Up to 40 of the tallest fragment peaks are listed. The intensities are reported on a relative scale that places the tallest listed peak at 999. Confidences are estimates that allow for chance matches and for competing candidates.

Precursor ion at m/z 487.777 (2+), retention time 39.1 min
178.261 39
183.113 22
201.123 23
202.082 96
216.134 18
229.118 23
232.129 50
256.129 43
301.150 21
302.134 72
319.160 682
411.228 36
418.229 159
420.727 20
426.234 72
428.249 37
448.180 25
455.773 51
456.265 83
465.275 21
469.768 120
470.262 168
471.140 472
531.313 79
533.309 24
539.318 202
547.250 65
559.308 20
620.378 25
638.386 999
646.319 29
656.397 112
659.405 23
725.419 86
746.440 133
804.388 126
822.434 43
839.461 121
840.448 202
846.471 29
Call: EVSKIVSNV
How sure: very high, 99%
Close rivals: -
Theoretical neutral mass: 973.5444 Da
Matched intensity: 68%
Cleavages seen: 6 of 8
Labelled peaks:
178.261 39 unassigned
183.113 22 unassigned
201.123 23 a2
202.082 96 internal-SN
216.134 18 internal-SK
229.118 23 b2
232.129 50 y2
256.129 43 unassigned
301.150 21 y3-18
302.134 72 y3-17
319.160 682 y3
411.228 36 unassigned
418.229 159 y4
420.727 20 b8-17^2
426.234 72 b4-18
428.249 37 unassigned
448.180 25 unassigned
455.773 51 unassigned
456.265 83 unassigned
465.275 21 unassigned
469.768 120 unassigned
470.262 168 unassigned
471.140 472 unassigned
531.313 79 y5
533.309 24 unassigned
539.318 202 b5-18
547.250 65 unassigned
559.308 20 unassigned
620.378 25 unassigned
638.386 999 b6-18
646.319 29 unassigned
656.397 112 b6
659.405 23 y6
725.419 86 b7-18
746.440 133 y7
804.388 126 unassigned
822.434 43 unassigned
839.461 121 b8-18
840.448 202 b8-17
846.471 29 unassigned
Likely co-fragmented peptide: AVSAVVHEY, 2+, precursor 487.75. Ions: 428.25 = b5, 448.18 = y3, 547.25 = y4, 646.32 = y5, 804.39 = y7

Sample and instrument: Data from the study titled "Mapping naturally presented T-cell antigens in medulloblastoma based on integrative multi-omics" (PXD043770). Species: Homo sapiens. Conditions of this sample: material: brain tumor tissue; clinical group: medulloblastoma; extract: HLA class I immunoprecipitation (W6/32). No protease step here; the peptides were measured undigested. Spectra from Orbitrap Fusion Lumos, fragmentation method CID.